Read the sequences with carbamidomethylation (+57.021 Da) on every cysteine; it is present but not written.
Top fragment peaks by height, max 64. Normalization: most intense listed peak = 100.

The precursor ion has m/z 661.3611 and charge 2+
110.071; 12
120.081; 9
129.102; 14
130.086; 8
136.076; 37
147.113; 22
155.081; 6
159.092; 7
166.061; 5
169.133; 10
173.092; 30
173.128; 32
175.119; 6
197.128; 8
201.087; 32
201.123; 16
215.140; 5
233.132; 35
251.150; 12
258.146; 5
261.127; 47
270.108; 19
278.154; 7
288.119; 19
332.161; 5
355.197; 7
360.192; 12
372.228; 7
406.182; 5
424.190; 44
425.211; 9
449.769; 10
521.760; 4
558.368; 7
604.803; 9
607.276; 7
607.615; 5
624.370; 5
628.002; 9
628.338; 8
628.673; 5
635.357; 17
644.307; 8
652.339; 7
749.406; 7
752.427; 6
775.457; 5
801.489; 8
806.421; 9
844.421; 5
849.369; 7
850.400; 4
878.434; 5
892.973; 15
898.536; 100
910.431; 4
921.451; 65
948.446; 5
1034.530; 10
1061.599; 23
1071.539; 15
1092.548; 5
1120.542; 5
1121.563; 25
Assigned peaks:
mz,ion
129.102,y(1)-H2O
130.086,y(1)-NH3
136.076,immonium Y
147.113,y(1)
197.128,b(2)-CH4SO
233.132,a(2)
258.146,y(2)-NH3
261.127,b(2)
360.192,b(3)-CH4SO
406.182,b(3)-H2O
424.190,b(3)
449.769,y(9)++
801.489,y(8)
898.536,y(9)
1061.599,y(10)
Leading candidate: M(ox)LYPGSVGLLQK - 90%
Molecular formula: C60H100N14O17S | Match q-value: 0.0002 | Precursor neutral mass: 1320.708 Da | Order not shown by the fragments: M1-L2, G5-Q11

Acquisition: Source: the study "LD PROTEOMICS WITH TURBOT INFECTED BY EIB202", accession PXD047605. The sample under study is from Scophthalmus maximus. Sample details: material: liver lipid droplets; time: 48 hours post-injection; treatment: PBS injection (control). Proteolysis: trypsin. Tandem mass spectra were obtained on Q Exactive HF by means of HCD fragmentation.